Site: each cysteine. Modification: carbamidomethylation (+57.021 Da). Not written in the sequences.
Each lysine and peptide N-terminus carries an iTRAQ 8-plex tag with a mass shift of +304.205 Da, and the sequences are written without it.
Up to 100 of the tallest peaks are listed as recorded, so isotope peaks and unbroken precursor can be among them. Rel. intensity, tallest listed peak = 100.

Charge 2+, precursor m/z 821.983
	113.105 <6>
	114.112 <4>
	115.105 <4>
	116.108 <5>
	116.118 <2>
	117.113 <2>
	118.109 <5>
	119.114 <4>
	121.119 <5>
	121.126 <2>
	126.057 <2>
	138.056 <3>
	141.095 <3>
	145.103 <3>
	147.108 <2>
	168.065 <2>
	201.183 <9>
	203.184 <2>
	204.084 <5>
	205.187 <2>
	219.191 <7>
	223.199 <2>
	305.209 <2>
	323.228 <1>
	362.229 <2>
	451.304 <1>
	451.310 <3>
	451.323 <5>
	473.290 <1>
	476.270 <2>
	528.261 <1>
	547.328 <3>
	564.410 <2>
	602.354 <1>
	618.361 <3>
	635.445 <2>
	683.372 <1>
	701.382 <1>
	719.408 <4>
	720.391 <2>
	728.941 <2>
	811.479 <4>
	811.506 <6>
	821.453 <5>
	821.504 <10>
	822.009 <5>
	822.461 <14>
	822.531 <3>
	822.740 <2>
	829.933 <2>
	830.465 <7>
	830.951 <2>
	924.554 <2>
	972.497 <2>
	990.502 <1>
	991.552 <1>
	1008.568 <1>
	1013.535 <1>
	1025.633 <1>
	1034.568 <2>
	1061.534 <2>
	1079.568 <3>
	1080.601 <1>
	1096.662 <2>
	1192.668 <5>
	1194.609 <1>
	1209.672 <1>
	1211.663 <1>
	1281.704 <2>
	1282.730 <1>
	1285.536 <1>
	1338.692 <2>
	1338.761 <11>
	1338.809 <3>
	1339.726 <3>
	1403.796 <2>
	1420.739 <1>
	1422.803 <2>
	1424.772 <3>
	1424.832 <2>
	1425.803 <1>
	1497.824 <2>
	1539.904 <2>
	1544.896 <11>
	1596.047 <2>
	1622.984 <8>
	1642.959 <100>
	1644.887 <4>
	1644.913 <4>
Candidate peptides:
1) GGGAATSTTALK [90%]
Modified residues: only the fixed ones
Theoretical neutral mass: 1641.9511 Da
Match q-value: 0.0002
Taxon: Arachis hypogaea
Measured neutral mass: 1641.951 Da
Order not shown by the fragments: S7-T9
Annotation: 113.105 is reporter ion; 451.323 is y(1); 1192.668 is b(11); 116.108 is reporter ion; 118.109 is reporter ion; 121.119 is reporter ion; 719.408 is b(6); 119.114 is reporter ion; 114.112 is reporter ion; 115.105 is reporter ion; 618.361 is b(5); 1079.568 is b(10); 547.328 is b(4); 117.113 is reporter ion; 476.270 is b(3); 362.229 is b(1); 635.445 is y(3); 564.410 is y(2); 924.554 is y(6); 116.118 is reporter ion; 1061.534 is b(10)-H2O; 1096.662 is y(8); 1008.568 is y(7)-NH3; 990.502 is b(9)-H2O; 1025.633 is y(7); 701.382 is b(6)-H2O

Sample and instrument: Sample species: Arachis hypogaea. Sample details: run type: fraction series; material: shell; extract: high-pH reversed-phase peptide fraction; itraq channels: mixed treatment conditions. Digestion: trypsin. For these measurements the instrument was TripleTOF 5600.